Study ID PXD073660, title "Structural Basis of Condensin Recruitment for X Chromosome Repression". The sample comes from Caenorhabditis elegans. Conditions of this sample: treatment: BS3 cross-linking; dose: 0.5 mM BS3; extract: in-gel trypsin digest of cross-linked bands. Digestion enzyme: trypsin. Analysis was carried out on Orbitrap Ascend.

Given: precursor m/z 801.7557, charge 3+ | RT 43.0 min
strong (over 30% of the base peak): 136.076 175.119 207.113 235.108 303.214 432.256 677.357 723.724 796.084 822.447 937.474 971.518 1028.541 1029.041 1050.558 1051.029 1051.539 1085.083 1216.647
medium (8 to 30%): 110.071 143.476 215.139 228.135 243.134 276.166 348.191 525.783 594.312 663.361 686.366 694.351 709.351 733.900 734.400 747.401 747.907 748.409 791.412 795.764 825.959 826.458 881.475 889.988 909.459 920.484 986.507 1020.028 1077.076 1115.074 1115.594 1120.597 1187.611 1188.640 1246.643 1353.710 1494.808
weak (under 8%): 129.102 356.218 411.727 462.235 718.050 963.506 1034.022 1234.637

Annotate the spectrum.
immonium H: 110.07
immonium Y: 136.08
y1: 175.12
a2: 207.11
LN internal: 228.14
b2: 235.11
y2: 303.21
b3: 348.19
y6(2+): 411.73
y3: 432.26
b4: 462.24
y8(2+): 525.78
y9(2+): 594.31
b11(2+): 677.36
y5: 694.35
y17(3+): 723.72
b12(2+): 733.90
b12(2+) iso1: 734.40
y18(3+): 747.40
y12(2+): 747.91
y12(2+) iso1: 748.41
b13(2+): 791.41
precursor-NH3(3+): 796.08
y6: 822.45
y13(2+): 825.96
y13(2+) iso1: 826.46
y14-NH3(2+): 881.48
y14(2+): 889.99
b7: 909.46
b15-NH3(2+): 920.48
y7: 937.47
y15(2+): 971.52
b16(2+): 986.51
y16-NH3(2+): 1020.03
y16(2+): 1028.54
y16(2+) iso1: 1029.04
y8: 1050.56
b17(2+): 1051.03
b17(2+) iso1: 1051.54
y17(2+): 1085.08
b18(2+): 1115.07
y18(2+): 1120.60
y9: 1187.61
b10: 1216.65
b11: 1353.71
y12: 1494.81

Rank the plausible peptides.
YALNYQRPPLHIDKFDEKR
Confidence: near certain, 99%